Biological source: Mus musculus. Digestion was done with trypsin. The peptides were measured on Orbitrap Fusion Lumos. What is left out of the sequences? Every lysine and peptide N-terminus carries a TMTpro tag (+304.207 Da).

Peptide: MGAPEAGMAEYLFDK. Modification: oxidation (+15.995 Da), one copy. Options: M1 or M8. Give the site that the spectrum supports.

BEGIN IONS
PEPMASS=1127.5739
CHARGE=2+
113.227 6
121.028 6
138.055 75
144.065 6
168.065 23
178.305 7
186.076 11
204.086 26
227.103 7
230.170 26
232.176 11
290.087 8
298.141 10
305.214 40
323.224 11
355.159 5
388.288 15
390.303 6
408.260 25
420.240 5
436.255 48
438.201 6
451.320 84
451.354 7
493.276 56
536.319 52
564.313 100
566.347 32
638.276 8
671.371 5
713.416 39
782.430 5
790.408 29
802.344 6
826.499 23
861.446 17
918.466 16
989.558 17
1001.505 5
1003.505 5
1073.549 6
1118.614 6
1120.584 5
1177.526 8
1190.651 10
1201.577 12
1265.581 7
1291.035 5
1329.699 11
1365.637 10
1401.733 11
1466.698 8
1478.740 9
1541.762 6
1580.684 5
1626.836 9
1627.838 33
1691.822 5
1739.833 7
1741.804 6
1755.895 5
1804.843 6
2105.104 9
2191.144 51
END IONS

The ions b1 at 436.255, b2 at 493.276 and b3 at 564.313 fit M8 and not M1. It is on M8, making the peptide MGAPEAGM[+15.9949]AEYLFDK.

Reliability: almost certain, 99%
Explained peaks:
| m/z | ion |
|---|---|
| 451.320 | y1 |
| 566.347 | y2 |
| 713.416 | y3 |
| 826.499 | y4 |
| 989.558 | y5 |
| 1118.614 | y6 |
| 436.255 | b1 |
| 493.276 | b2 |
| 564.313 | b3 |
| 790.408 | b5 |
| 861.446 | b6 |
| 918.466 | b7 |
| 1265.581 | b10 |
| 1329.699 | y9-CH4SO |
| 1626.836 | y12-CH4SO |
| 1001.505 | b8-CH4SO |
| 1201.577 | b10-CH4SO |
| 1739.833 | b14-CH4SO |
| 408.260 | a1 |
| 536.319 | a3 |
| 227.103 | PE internal |
| 298.141 | APE internal |
| 355.159 | GAPE internal |
| 305.214 | whole tag |